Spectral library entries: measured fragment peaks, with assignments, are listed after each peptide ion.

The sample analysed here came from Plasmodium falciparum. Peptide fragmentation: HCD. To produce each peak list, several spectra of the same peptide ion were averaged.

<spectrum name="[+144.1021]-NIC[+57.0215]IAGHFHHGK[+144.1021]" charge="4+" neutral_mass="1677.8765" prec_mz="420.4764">
<m_z>110.071 122.071 127.087 129.102 133.043 136.076 145.108 149.023 163.119 166.061 167.093 172.624 175.119 178.061 195.088 210.025 213.098 221.133 231.156 235.977 238.130 243.151 246.127 247.130 248.114 253.987 257.139 258.099 259.152 266.125 268.107 275.125 285.134 291.215 292.040 294.161 311.681 324.145 341.194 342.156 344.242 346.231 348.236 367.661 372.236 376.174 385.195 389.262 399.204 404.182 413.193 422.194 431.273 441.258 485.295 495.275 504.273 517.773 522.257 532.268 587.317 622.354 645.350 769.424</m_z>
<rel_int>1.000 0.030 0.056 0.030 0.265 0.062 0.136 0.136 0.116 0.044 0.106 0.073 0.032 0.068 0.312 0.116 0.031 0.035 0.058 0.051 0.034 0.149 0.039 0.046 0.061 0.048 0.143 0.039 0.473 0.252 0.040 0.082 0.179 0.290 0.062 0.047 0.054 0.040 0.036 0.130 0.091 0.031 0.885 0.107 0.362 0.033 0.047 0.242 0.046 0.101 0.047 0.030 0.056 0.319 0.480 0.033 0.092 0.030 0.042 0.214 0.047 0.118 0.040 0.058</rel_int>
<annotation>"Imm-H" "" "" "" "Imm-C(cam)" "" "whole tag" "" "" "" "GH-CO internal" "" "" "" "GH internal" "" "" "" "a(1)" "" "" "y(3)²⁺" "" "HH-CO internal" "" "" "HF-CO internal" "" "b(1)" "AGH internal" "" "HH internal" "HF internal" "y(1)" "" "" "y(4)²⁺" "" "" "GHF internal" "a(2)" "" "y(2)" "" "b(2)" "" "" "" "" "" "AGHF internal" "HFH internal" "" "" "y(3)" "" "a(3)" "y(8)²⁺" "" "b(3)" "" "y(4)" "b(4)" "y(5)"</annotation>
</spectrum>
P(correct): 99%